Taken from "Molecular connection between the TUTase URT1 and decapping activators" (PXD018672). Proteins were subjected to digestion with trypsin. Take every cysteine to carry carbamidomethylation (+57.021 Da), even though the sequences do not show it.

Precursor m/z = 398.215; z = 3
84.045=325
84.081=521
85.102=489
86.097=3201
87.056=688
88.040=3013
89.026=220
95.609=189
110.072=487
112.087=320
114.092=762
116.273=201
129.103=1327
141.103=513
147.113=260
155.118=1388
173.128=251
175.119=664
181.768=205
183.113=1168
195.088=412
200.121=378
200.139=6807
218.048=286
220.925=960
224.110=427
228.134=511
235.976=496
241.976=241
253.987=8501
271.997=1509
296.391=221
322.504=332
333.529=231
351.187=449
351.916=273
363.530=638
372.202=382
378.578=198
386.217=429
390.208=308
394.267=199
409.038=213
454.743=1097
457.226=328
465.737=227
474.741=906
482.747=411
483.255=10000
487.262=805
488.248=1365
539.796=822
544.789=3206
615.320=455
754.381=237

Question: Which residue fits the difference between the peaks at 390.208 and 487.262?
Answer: Peak-to-peak difference 97.054; matches proline (P), residue mass 97.053.

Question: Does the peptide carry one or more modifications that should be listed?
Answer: No, nothing to report.

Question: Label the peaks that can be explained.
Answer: 175.119 = y1 +R; 390.208 = y3 +NT; 487.262 = y4 +P; 615.320 = y5 +Q; 386.217 = y6(2+) +R; 454.743 = y7(2+) +H; 483.255 = y8(2+) +G; 322.504 = y8(3+); 539.796 = y9(2+) +I; 228.134 = b2 +NI; 372.202 = y3-18; 474.741 = y8-17(2+); 87.056 = a1; 200.139 = a2; 195.088 = internal GH; 351.187 = internal GHR; 84.045 = imm Q-17; 86.097 = imm L/I; 110.072 = imm H; 112.087 = imm R-17

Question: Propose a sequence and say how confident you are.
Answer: NIGHRQPNTR [99%]